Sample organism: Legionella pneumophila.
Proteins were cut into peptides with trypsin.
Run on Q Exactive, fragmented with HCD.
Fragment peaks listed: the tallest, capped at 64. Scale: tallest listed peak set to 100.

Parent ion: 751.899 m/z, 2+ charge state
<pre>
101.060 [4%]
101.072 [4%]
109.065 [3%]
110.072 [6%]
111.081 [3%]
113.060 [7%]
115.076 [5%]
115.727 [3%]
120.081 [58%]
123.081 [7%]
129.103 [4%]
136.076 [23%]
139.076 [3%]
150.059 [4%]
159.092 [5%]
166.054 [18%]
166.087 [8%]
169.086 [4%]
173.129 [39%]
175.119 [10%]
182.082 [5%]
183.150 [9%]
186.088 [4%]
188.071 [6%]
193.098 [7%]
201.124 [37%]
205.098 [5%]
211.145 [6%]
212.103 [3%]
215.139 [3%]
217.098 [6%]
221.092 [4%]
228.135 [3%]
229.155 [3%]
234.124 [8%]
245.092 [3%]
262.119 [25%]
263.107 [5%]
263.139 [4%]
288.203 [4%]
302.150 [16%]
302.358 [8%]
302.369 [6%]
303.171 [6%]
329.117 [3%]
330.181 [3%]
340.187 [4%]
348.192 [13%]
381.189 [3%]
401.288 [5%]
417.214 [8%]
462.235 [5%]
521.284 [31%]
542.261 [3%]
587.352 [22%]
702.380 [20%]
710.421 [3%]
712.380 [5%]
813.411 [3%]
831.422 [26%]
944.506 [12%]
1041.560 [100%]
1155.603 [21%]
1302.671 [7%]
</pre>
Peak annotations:
1041.56 → y9
120.08 → Imm-F
173.13 → a2
201.12 → b2
521.28 → y9^2
831.42 → y7
262.12 → FN internal
587.35 → y5
1155.60 → y10
702.38 → y6
348.19 → b3
944.51 → y8
175.12 → y1
183.15 → PL-28 internal
234.12 → FN-28 internal
1302.67 → y11
211.15 → PL internal
401.29 → y3
462.24 → b4
340.19 → PLE internal
288.20 → y2
212.10 → NP internal
542.26 → b5-17
813.41 → y7-18
330.18 → b3-18
Assignment: SLFNPLEDGELLR (confidence 0.99)
Molecular formula: C67H107N17O22
Calculated mass: 1501.7777 Da
Intensity explained: 67%
Precursor neutral mass: 1501.783 Da
Specificity: one end was not made by the enzyme
Order not fixed by the main ion series: S1-L2, G9-E10